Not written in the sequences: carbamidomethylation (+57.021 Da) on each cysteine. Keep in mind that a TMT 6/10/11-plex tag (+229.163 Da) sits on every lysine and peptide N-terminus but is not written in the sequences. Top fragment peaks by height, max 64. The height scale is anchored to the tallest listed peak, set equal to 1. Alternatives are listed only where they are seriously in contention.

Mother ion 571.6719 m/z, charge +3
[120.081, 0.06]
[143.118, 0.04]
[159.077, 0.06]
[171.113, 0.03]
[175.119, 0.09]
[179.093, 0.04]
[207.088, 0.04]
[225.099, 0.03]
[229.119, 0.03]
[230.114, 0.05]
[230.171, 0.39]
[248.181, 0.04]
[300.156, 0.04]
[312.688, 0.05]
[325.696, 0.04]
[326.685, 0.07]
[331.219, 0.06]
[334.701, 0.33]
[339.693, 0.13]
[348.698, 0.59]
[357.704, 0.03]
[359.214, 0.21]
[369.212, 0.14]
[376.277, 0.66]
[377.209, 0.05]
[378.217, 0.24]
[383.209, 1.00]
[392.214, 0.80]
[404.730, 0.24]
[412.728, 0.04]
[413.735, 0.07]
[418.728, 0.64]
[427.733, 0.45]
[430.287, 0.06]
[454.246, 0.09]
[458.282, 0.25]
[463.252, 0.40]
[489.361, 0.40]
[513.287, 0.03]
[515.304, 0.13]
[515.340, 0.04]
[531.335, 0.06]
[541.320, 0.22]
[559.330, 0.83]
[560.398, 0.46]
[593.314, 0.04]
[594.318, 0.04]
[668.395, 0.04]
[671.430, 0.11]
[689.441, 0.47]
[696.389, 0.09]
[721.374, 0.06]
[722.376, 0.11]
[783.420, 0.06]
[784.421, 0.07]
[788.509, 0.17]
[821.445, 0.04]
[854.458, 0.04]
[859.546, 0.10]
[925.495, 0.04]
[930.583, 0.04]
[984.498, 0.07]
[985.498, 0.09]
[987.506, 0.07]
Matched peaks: y1 at 376.28; y2 at 489.36; y3 at 560.40; y4 at 689.44; y5 at 788.51; y6 at 859.55; y7 at 930.58; b1 at 359.21; b2 at 458.28; b3 at 559.33; b4 at 696.39; b4(2+) at 348.70; b5 at 783.42; b5(2+) at 392.21; b6 at 854.46; b6(2+) at 427.73; b7 at 925.50; b7(2+) at 463.25; y4-18 at 671.43; b3-18 at 541.32; b4-18(2+) at 339.69; b5-18(2+) at 383.21; b6-18(2+) at 418.73; b7-18(2+) at 454.25; a1 at 331.22; a2 at 430.29; a3 at 531.34; a4 at 668.40; internal AV-28 at 143.12; internal SA at 159.08; internal AV at 171.11; internal HS-18 at 207.09; internal HS at 225.10; internal VE at 229.12; internal SAA at 230.11; internal AVE at 300.16; whole tag at 230.17
Candidate peptides:
  EVTHSAAVEALK	0.99
Modifications: only the fixed ones
Theoretical neutral mass: 1711.9874 Da
Bond coverage: 11 of 11
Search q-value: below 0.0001
Order not shown by the fragments: none

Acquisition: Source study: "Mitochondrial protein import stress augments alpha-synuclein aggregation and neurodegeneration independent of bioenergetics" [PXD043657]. Sample organism: Mus musculus. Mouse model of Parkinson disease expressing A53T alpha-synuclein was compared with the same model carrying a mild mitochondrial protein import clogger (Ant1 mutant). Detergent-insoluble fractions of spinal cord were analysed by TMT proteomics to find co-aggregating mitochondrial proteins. Recorded for this sample: material: spinal cord, Triton X-100 insoluble fraction; extract: 0.5% Triton X-100 insoluble fraction. The digesting enzyme was trypsin. What were the spectra measured on? Orbitrap Fusion Lumos.